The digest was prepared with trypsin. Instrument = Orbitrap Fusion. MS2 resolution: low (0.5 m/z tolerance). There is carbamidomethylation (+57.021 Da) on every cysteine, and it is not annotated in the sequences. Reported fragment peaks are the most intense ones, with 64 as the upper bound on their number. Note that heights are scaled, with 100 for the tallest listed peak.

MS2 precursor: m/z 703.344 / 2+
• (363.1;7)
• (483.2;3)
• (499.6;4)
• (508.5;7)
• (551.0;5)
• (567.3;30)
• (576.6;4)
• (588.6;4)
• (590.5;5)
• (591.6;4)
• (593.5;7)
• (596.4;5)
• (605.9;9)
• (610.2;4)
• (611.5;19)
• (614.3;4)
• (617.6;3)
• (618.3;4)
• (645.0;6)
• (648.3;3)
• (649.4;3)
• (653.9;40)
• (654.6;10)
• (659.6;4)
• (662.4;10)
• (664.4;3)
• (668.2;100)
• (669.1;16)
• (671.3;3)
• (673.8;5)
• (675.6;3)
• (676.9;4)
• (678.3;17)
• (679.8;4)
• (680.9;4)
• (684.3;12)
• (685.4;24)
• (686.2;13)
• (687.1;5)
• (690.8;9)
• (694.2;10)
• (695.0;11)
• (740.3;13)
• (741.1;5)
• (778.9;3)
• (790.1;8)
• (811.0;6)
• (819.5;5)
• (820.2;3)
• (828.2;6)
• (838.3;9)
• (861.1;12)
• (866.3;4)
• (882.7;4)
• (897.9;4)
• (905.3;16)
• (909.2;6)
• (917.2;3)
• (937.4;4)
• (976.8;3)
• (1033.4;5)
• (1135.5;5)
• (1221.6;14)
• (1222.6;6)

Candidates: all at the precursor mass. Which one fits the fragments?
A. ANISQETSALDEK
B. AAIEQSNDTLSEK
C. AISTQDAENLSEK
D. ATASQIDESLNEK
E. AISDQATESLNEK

The answer is AISTQDAENLSEK, option C.

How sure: 0.99
Peak identities: y3 = 363.1; y7 = 790.1; y8 = 905.3; y9 = 1033.4; y11 = 1221.6; y11 2+ = 611.5; y12 2+ = 668.2; b5-H2O = 483.2; p-H2O 2+ = 694.2; y11 isotope = 1222.6